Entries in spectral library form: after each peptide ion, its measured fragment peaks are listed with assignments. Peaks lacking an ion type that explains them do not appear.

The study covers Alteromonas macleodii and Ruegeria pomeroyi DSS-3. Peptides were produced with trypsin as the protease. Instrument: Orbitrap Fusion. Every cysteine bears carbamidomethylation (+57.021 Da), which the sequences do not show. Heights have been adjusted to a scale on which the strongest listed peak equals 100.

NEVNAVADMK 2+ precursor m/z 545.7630
216.098/85 [a2+] | 226.082/44 [b2-H2O+] | 227.066/20 [b2-NH3+] | 244.093/100 [b2+] | 260.143/6 [y2-H2O+] |
278.153/71 [y2+] | 285.155/43 [internal-VNA] | 325.151/13 [b3-H2O+] | 326.133/10 [b3-NH3+] | 343.161/31 [b3+] |
356.192/7 [internal-NAVA] | 384.225/7 [internal-VNAV] | 393.180/31 [y3+] | 464.217/55 [y4+] | 563.286/30 [y5+] |
634.322/28 [y6+] | 731.334/8 [y7-NH3+] | 748.365/69 [y7+] | 847.433/54 [y8+]
Certainty: 99%

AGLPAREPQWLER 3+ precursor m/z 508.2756
157.108/1 [y1-H2O+] | 158.092/3 [y1-NH3+] | 159.091/9 [imm W] | 169.097/3 [internal-PA] | 171.113/1 [internal-GL] |
175.119/21 [y1+] | 226.118/4 [internal-PQ] | 242.150/4 [b3+] | 243.131/1 [internal-LE] | 287.134/2 [y2-NH3+] |
293.652/1 [y4-NH3++] | 304.161/5 [y2+] | 325.198/5 [internal-PAR] | 400.219/2 [y3-NH3+] | 417.245/11 [y3+] |
427.894/10 [y10+++] | 454.241/7 [internal-PARE] | 548.781/1 [y8-NH3++] | 551.293/2 [internal-PAREP] | 557.293/4 [y8++] |
584.298/6 [y9-NH3++] | 592.812/16 [y9++] | 603.324/15 [y4+] | 632.333/3 [y10-H2O++] | 632.827/9 [y10-NH3++] |
641.338/100 [y10++] | 679.351/9 [internal-PAREPQ] | 697.878/2 [y11++] | 714.357/3 [y5-NH3+] | 726.386/6 [y12++] |
731.382/2 [y5+] | 828.435/12 [y6+] | 939.466/2 [y7-H2O+] | 957.478/5 [y7+] | 1096.553/2 [y8-NH3+] |
1167.590/3 [y9-NH3+]
Certainty: 99%

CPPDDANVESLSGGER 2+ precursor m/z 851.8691
158.092/1 [y1-NH3+] | 175.119/10 [y1+] | 185.092/2 [internal-PD-CO] | 213.087/5 [internal-PD] | 230.095/35 [a2+] |
240.080/6 [b2-H2O+] | 258.090/13 [b2+] | 310.141/6 [internal-PPD] | 328.114/13 [internal-PDD] | 337.133/1 [b3-H2O+] |
355.142/10 [b3+] | 361.183/2 [y3+] | 399.151/6 [internal-PDDA] | 401.177/2 [y4-NH3+] | 418.204/8 [y4+] |
425.167/9 [internal-PPDD] | 452.158/3 [b4-H2O+] | 470.170/3 [b4+] | 488.211/2 [y5-NH3+] | 505.236/18 [y5+] |
567.180/3 [b5-H2O+] | 585.195/4 [b5+] | 610.248/2 [internal-PPDDAN] | 612.261/4 [internal-PDDANV] | 618.319/8 [y6+] |
628.235/1 [a6+] | 638.220/1 [b6-H2O+] | 656.230/3 [b6+] | 705.352/28 [y7+] | 714.323/2 [y14-H2O++] |
714.821/2 [y14-NH3++] | 723.327/16 [y14++] | 753.252/2 [b7-NH3+] | 762.849/3 [y15-H2O++] | 770.280/2 [b7+] |
771.854/67 [y15++] | 816.385/4 [y8-H2O+] | 834.394/41 [y8+] | 842.862/18 [p-H2O++] | 869.351/2 [b8+] |
933.462/22 [y9+] | 1029.488/1 [y10-H2O+] | 1030.479/3 [y10-NH3+] | 1047.505/24 [y10+] | 1101.521/1 [y11-NH3+] |
1118.542/28 [y11+] | 1216.550/2 [y12-NH3+] | 1233.569/22 [y12+] | 1348.594/16 [y13+] | 1427.643/4 [y14-H2O+] |
1428.635/6 [y14-H2O+ isotope] | 1445.649/100 [y14+] | 1542.697/2 [y15+]
Certainty: 99%

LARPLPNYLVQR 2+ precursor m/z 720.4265
157.108/8 [y1-H2O+] | 157.133/11 [a2+] | 158.092/13 [y1-NH3+] | 175.119/65 [y1+] | 185.128/12 [b2+] |
286.154/27 [y2-NH3+] | 313.234/12 [a3+] | 341.227/58 [b3+] | 385.214/10 [y3-NH3+] | 445.245/8 [y7++] |
463.265/12 [b8++] | 619.856/13 [y10-NH3++] | 711.917/12 [p-NH3++] | 762.460/14 [b7+] | 889.489/44 [y7+] |
925.524/14 [b8+] | 1010.614/9 [a9+] | 1038.613/18 [b9+] | 1099.625/100 [y9+] | 1137.674/15 [b10+] |
1237.746/11 [a11+] | 1265.738/14 [b11+]
Certainty: 99%

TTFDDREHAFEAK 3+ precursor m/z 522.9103
175.107/97 [a2+] | 185.092/16 [b2-H2O+] | 191.118/10 [internal-AF-CO] | 200.139/16 [y2-H2O+] | 201.086/5 [internal-EA] |
201.123/8 [y2-NH3+] | 203.102/46 [b2+] | 218.150/100 [y2+] | 219.113/11 [internal-AF] | 221.128/23 [internal-TF-CO] |
249.123/8 [internal-TF] | 277.118/13 [internal-FE] | 329.181/27 [y3-H2O+] | 332.161/4 [b3-H2O+] | 347.192/16 [y3+] |
348.155/15 [internal-AFE] | 455.545/5 [y11+++] | 492.715/6 [b8-H2O++] | 494.257/39 [y4+] | 501.717/13 [b8++] |
534.232/5 [internal-FDDR] | 537.235/10 [b9++] | 542.762/4 [y9-H2O++] | 543.252/7 [y9-NH3++] | 551.767/55 [y9++] |
565.300/20 [y5+] | 600.768/6 [y10-NH3++] | 609.279/43 [y10++] | 673.810/8 [y11-H2O++] | 674.300/7 [y11-NH3++] |
675.291/5 [b11++] | 682.814/86 [y11++] | 702.360/5 [y6+] | 724.832/5 [y12-NH3++] | 733.338/27 [y12++] |
865.365/4 [b7+]
Certainty: 99%